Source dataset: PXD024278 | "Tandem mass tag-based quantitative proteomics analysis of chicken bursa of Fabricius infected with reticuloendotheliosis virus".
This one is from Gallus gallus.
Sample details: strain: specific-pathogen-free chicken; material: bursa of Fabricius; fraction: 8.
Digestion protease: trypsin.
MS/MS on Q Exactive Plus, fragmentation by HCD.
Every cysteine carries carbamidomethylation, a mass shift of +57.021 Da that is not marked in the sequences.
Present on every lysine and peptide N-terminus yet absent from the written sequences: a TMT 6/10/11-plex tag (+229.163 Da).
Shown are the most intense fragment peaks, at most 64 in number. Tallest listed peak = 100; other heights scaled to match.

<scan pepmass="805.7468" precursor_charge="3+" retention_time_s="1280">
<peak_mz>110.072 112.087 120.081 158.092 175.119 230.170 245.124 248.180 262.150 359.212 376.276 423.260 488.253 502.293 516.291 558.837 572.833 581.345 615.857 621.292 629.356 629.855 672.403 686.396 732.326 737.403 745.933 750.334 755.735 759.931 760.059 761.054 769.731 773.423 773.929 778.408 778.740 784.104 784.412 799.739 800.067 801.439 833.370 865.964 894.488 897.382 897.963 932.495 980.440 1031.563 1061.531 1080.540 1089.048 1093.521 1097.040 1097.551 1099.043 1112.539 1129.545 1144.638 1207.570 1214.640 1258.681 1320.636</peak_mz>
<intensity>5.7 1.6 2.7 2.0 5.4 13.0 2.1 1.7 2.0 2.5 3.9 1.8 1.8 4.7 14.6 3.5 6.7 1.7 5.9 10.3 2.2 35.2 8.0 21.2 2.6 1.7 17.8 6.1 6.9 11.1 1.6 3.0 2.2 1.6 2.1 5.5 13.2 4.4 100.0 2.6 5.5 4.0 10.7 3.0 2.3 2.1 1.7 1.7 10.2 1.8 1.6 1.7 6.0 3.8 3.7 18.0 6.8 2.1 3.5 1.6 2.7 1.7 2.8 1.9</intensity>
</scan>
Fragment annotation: y1 +R (175.12) | y2 +S (262.15) | y6 (621.29) | y7 +E (750.33) | y8 +M(ox) (897.38) | b1 +E (359.21) | b2 +E (488.25) | b3^2+ +K (423.26) | b5 +GE (1031.56) | b5^2+ (516.29) | b6^2+ +L (572.83) | b7^2+ +N (629.86) | b8^2+ +L (686.40) | b9^2+ +F (759.93) | b11^2+ +M(ox)E (897.96) | y1-NH3 (158.09) | y2-NH3 (245.12) | y7-H2O (732.33) | y8-CH4SO (833.37) | y9-CH4SO (980.44) | y10-CH4SO (1093.52) | y11-CH4SO (1207.57) | b16-NH3^2+ (1112.54) | precursor-CH4SO^3+ (784.41) | precursor-H2O^3+ (799.74) | precursor-NH3^3+ (800.07) | imm R-NH3 (112.09) | imm F (120.08) | tag ion (230.17)
Ranked matches:
1) EEKGELNLFM(ox)EGSNTSR, 99%
Chemical formula: C96[13C]8H169N25[15N]2O36S
Calculated mass: 2414.2153 Da
Mass error: +1.3 ppm
Matched intensity: 64%
Precursor neutral mass: 2414.219 Da